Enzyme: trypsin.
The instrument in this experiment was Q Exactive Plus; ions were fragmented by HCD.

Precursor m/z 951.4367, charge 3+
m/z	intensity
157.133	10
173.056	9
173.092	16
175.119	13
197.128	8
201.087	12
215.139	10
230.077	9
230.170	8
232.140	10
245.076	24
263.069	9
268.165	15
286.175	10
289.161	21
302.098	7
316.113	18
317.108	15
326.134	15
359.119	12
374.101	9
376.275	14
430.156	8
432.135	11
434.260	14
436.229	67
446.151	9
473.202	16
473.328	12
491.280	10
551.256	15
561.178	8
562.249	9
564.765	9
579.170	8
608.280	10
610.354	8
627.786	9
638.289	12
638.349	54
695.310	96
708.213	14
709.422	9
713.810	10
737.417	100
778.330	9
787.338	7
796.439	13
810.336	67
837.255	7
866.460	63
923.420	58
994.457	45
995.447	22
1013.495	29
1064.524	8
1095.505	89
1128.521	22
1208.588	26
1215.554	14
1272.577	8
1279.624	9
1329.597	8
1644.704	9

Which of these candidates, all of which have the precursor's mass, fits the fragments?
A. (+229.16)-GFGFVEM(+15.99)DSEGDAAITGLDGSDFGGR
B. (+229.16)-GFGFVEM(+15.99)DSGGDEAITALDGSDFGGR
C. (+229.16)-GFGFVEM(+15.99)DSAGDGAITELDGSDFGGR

Answer B: (+229.16)-GFGFVEM(+15.99)DSGGDEAITALDGSDFGGR. Matching the b and y ions to the spectrum gives 17 for A, 24 for B and 17 for C.

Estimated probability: 99%
Assignments:
175.119 → y1
232.140 → y2
289.161 → y3
436.229 → y4
551.256 → y5
638.289 → y6
695.310 → y7
810.336 → y8
923.420 → y9
994.457 → y10
1095.505 → y11
1208.588 → y12
1279.624 → y13
434.260 → b2
491.280 → b3
638.349 → b4
737.417 → b5
866.460 → b6
1013.495 → b7
1128.521 → b8
1215.554 → b9
1272.577 → b10
1329.597 → b11
1644.704 → b14
1064.524 → b8-CH4SO
610.354 → a4
709.422 → a5
173.056 → internal-GD
173.092 → internal-TA
197.128 → internal-IT-H2O
201.087 → internal-EA
215.139 → internal-IT
230.077 → internal-GGD
245.076 → internal-DE
263.069 → internal-M(+15.99)D
268.165 → internal-AIT-H2O
286.175 → internal-AIT
302.098 → internal-GDE
316.113 → internal-DEA
317.108 → internal-DSGG
359.119 → internal-GGDE
230.170 → whole tag